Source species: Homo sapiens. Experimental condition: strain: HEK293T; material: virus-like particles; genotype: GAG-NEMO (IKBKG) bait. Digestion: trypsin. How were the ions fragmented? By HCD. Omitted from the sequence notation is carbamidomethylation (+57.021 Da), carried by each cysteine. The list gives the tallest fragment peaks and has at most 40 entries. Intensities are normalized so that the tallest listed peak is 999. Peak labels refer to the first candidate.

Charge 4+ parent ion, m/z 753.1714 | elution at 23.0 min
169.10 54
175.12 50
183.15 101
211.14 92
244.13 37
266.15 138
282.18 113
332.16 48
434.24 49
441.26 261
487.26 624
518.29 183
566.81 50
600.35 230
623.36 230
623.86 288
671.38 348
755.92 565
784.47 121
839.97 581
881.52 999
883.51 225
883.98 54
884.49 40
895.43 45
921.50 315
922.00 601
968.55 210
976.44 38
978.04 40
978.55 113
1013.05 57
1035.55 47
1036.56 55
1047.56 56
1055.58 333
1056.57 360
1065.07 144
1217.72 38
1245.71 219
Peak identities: y(1) (175.12) | y(4) (487.26) | y(4)(2+) (244.13) | y(5) (600.35) | y(6) (671.38) | y(7) (784.47) | y(8) (881.52) | y(8)(2+) (441.26) | y(9) (968.55) | y(10) (1055.58) | b(9)(2+) (518.29) | b(10)(2+) (566.81) | b(11) (1245.71) | b(11)(2+) (623.36) | b(14)(2+) (755.92) | b(16)(2+) (839.97) | b(17)(2+) (921.50) | b(18)(2+) (978.04) | b(20)(2+) (1065.07) | b(19)-NH3(2+) (1013.05) | b(20)-NH3(2+) (1056.57) | a(11) (1217.72) | internal-AP (169.10) | internal-PL-CO (183.15) | internal-PL (211.14) | internal-PPA (266.15) | internal-APL (282.18) | internal-PAY (332.16) | internal-PPAPA (434.24) | b(11)(2+)+i (623.86) | b(17)(2+)+i (922.00)
Suggested sequence: KRHVEVSQAPLPPAPAYLSSPLALPSQR, 99%
Modifications: none
Chemical formula: C136H221N39O38
Error: +0.2 ppm
Intensity explained: 92%
Cleavages seen: 14 of 27
Organism: Homo sapiens